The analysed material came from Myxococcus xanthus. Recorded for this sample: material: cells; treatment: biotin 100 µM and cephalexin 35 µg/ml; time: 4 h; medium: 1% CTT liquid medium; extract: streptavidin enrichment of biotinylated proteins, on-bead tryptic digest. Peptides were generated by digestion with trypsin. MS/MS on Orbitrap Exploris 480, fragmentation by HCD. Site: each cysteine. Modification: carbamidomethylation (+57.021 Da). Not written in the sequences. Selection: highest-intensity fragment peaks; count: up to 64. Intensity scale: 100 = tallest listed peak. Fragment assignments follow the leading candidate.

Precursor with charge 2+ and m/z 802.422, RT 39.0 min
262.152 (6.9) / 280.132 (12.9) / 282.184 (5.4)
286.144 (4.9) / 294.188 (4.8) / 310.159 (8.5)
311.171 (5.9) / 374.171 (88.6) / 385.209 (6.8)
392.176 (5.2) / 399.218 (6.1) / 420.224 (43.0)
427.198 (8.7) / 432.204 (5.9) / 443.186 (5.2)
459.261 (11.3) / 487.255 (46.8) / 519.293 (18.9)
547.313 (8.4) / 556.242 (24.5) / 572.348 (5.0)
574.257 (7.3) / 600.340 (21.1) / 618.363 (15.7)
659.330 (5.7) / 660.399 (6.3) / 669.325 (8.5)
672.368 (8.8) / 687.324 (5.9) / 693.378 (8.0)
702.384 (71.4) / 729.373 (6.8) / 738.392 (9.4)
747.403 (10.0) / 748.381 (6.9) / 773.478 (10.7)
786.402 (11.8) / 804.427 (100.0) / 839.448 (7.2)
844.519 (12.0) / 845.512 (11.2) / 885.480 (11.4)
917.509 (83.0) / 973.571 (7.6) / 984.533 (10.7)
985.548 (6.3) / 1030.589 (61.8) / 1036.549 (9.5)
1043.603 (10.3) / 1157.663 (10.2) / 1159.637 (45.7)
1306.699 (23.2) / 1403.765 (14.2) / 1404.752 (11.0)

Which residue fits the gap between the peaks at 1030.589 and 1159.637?
Gap 129.048: glutamate (E), residue mass 129.043.

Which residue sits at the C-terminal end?
Lysine [K].

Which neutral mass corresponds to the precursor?
The neutral mass is 1602.829 Da, from (m/z − 1.00728) × 2.

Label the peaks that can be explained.
280.132 b3-H2O
374.171 internal-PFE
385.209 internal-GEVV
420.224 y3
427.198 b4-H2O
459.261 y8^2+
487.255 internal-PFEL
519.293 y4
556.242 b5-H2O
574.257 b5
600.340 y5-H2O
618.363 y5
669.325 b6-H2O
687.324 b6
693.378 y12-H2O^2+
702.384 y12^2+
747.403 y6
786.402 y7-H2O
804.427 y7
917.509 y8
1030.589 y9
1159.637 y10
1306.699 y11
1403.765 y12

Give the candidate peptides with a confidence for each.
#1 EAPFELLGEVVWSK - 99%
Likely interfering peptide: ANDAAGDGTTTATVLAQAIITEGLK, charge 3, m/z 801.42; its peaks: b5 443.186, y5 547.313, y7 773.478, y8 844.519